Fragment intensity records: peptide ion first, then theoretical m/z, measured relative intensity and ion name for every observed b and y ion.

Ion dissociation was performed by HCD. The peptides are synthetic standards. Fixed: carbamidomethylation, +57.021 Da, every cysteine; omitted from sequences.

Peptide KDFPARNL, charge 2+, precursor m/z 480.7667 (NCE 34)
- 832.431 61 y7+
- 717.404 85 y6+
- 570.336 100 y5+
- 473.283 9 y4+
- 415.219 4 b7++
- 402.246 3 y3+
- 391.198 17 b3+
- 359.206 5 y6++
- 358.198 2 b6++
- 285.672 8 y5++
- 246.145 1 y2+
- 244.129 19 b2+
- 132.102 1 y1+

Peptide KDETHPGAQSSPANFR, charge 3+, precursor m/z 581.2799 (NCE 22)
- 1131.554 1 y11+
- 977.480 1 y9+
- 906.443 2 y8+
- 836.390 2 b8+
- 807.369 35 y15++
- 778.384 8 y7+
- 749.855 5 y14++
- 691.352 6 y6+
- 685.334 3 y13++
- 634.810 2 y12++
- 611.278 38 b5+
- 604.320 19 y5+
- 569.760 22 b11++
- 566.281 100 y11++
- 526.244 9 b10++
- 482.728 16 b9++
- 474.219 2 b4+
- 453.725 2 y8++
- 418.698 7 b8++
- 383.180 3 b7++
- 373.172 1 b3+
- 346.180 2 y6++
- 302.664 6 y5++
- 244.129 2 b2+

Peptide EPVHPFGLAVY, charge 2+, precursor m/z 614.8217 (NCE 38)
- 1047.562 8 b10+
- 948.494 74 b9+
- 903.472 4 y8+
- 877.457 37 b8+
- 764.373 14 b7+
- 707.351 4 b6+
- 560.283 3 b5+
- 463.230 48 b4+
- 281.150 26 y2+
- 182.081 100 y1+

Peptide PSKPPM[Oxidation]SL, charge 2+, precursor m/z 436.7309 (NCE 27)
- 775.402 100 y7+
- 688.370 23 y6+
- 654.328 10 b6+
- 560.275 65 y5+
- 463.222 9 y4+
- 371.184 6 b7++
- 327.668 16 b6++
- 313.187 6 b3+
- 219.134 13 y2+
- 185.092 13 b2+
- 132.102 10 y1+

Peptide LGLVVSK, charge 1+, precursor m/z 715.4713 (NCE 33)
- 602.387 7 y6+
- 569.366 4 b6+
- 545.366 6 y5+
- 482.334 14 b5+
- 432.282 22 y4+
- 383.265 77 b4+
- 333.213 70 y3+
- 284.197 100 b3+
- 234.145 42 y2+
- 171.113 7 b2+
- 147.113 13 y1+

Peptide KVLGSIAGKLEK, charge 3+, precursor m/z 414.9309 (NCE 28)
- 1015.615 3 y10+
- 902.531 30 y9+
- 845.509 7 y8+
- 758.477 8 y7+
- 726.451 3 b8+
- 669.429 3 b7+
- 645.393 100 y6+
- 598.392 29 b6+
- 574.356 75 y5+
- 557.845 29 y11++
- 548.840 5 b11++
- 517.334 8 y4+
- 508.311 68 y10++
- 485.308 67 b5+
- 484.319 3 b10++
- 451.769 36 y9++
- 423.258 14 y8++
- 398.276 7 b4+
- 389.239 29 y3+
- 379.742 12 y7++
- 341.255 4 b3+
- 323.200 58 y6++
- 287.682 19 y5++
- 276.155 14 y2+
- 259.171 3 y4++
- 228.171 8 b2+
- 147.113 29 y1+

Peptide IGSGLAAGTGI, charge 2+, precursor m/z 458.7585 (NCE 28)
- 803.426 47 y10+
- 785.415 58 b10+
- 746.404 8 y9+
- 728.394 11 b9+
- 627.346 8 b8+
- 570.325 17 b7+
- 499.287 16 b6+
- 489.267 15 y6+
- 428.250 9 b5+
- 418.230 23 y5+
- 347.193 25 y4+
- 315.166 17 b4+
- 290.171 20 y3+
- 258.145 6 b3+
- 189.123 100 y2+
- 171.113 40 b2+
- 132.102 66 y1+

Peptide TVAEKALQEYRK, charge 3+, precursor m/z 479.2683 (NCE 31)
- 1035.595 2 y8+
- 907.500 12 y7+
- 836.462 7 y6+
- 723.378 8 y5+
- 667.875 8 y11++
- 618.341 100 y10++
- 600.335 1 b6+
- 595.320 6 y4+
- 582.822 8 y9++
- 518.301 14 y8++
- 466.277 4 y3+
- 454.253 3 y7++
- 272.160 2 b3+
- 201.123 15 b2+

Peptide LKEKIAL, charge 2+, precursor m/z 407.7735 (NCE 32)
- 701.456 73 y6+
- 683.445 23 b6+
- 612.408 9 b5+
- 573.361 75 y5+
- 499.324 41 b4+
- 444.318 27 y4+
- 371.229 100 b3+
- 351.231 55 y6++
- 342.226 12 b6++
- 316.223 12 y3+
- 306.708 4 b5++
- 242.186 23 b2+
- 203.139 36 y2+
- 132.102 96 y1+